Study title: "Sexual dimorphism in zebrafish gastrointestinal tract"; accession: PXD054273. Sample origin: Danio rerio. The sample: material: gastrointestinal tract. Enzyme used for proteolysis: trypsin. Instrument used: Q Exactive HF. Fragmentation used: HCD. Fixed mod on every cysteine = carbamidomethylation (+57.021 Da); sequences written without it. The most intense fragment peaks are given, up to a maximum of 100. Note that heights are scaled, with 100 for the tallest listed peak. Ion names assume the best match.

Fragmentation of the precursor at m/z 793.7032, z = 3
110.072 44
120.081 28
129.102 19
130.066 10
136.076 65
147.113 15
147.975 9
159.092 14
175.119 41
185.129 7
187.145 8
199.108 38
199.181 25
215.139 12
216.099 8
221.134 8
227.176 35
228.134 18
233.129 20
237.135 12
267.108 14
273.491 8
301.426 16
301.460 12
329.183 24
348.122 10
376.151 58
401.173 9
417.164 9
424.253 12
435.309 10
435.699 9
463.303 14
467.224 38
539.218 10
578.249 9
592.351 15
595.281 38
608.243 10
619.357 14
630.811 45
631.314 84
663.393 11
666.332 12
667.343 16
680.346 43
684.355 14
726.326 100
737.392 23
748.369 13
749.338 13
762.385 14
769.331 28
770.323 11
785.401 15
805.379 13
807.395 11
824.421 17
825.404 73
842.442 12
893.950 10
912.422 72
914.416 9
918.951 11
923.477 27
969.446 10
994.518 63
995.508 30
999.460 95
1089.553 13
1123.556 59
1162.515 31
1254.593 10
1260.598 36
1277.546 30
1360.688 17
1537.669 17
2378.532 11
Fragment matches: {"175.119": "y1 +R", "467.224": "y3 +YE", "595.281": "y4 +Q", "726.326": "y5 +M", "825.404": "y6 +V", "912.422": "y7 +S", "999.460": "y8 +S", "1162.515": "y9 +Y", "1277.546": "y10 +D", "1537.669": "y12 +PY", "769.331": "y12++", "228.134": "b2 +IN", "329.183": "b3 +T", "684.355": "b6 +LNQ", "842.442": "b8 +GT", "578.249": "y4-NH3", "807.395": "y6-H2O", "424.253": "b4-H2O", "667.343": "b6-NH3", "824.421": "b8-H2O", "187.145": "TL-CO internal", "199.108": "TP internal", "215.139": "TL internal", "216.099": "NT internal", "376.151": "PYD internal", "136.076": "immonium Y"}
Proposed sequence: INTLNQGTPYDYSSVMQYER (prob. 0.99)
Modifications: none
Formula: C103H155N27O36S
Calculated monoisotopic mass: 2378.0849 Da
Error: +1.2 ppm
Intensity explained: 47%
Backbone bonds with an ion: 13 of 19
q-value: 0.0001
From protein: Metalloendopeptidase (c6ast3, A0AB32TRG5)
Neutral mass: 2378.088 Da
Likely interfering peptide: IIVHEAWNSFTIR [z=2] - b2 227.176, b4 463.303, y6 737.392, y7 923.477, y9 1123.556